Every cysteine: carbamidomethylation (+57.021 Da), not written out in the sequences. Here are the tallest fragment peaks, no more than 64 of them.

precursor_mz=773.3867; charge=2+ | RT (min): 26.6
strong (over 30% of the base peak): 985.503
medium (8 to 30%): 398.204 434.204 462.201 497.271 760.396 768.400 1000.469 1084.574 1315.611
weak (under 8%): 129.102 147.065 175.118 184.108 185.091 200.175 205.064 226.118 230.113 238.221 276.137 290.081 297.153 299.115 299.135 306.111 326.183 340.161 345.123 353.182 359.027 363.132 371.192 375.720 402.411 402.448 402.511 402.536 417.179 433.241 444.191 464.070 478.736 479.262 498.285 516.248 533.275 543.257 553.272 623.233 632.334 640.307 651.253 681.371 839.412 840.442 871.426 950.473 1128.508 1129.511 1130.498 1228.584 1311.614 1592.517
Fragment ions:
  129.102 y1-H2O
  205.064 internal GM(ox)
  226.118 internal PQ
  299.135 b4-CH4SO
  306.111 b3
  345.123 b4-H2O
  363.132 b4
  398.204 b5-CH4SO
  433.241 y4
  434.204 a5
  444.191 b5-H2O
  462.201 b5
  497.271 b6-CH4SO
  543.257 b6-H2O
  553.272 internal PQGAAQ
  632.334 y6
  640.307 b7-H2O
  760.396 y8
  871.426 y9-NH3
  985.503 y10
  1084.574 y11
Peptide matches:
* TGM(ox)GVVPQGAAQSAQK 0.90
Modifications: oxidation on M3 | Molecular formula: C63H108N20O23S | Precursor mass error: -1.8 ppm | Bond coverage: 7 of 15 | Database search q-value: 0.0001 | From protein: SRP40_C domain-containing protein (A0A5K4EKH2) | Protein's organism: Schistosoma mansoni | Precursor neutral mass: 1544.759 Da

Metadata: In terms of species, the sample is from Schistosoma mansoni. Protease used: trypsin. Measurements were performed with Q Exactive HF as the instrument.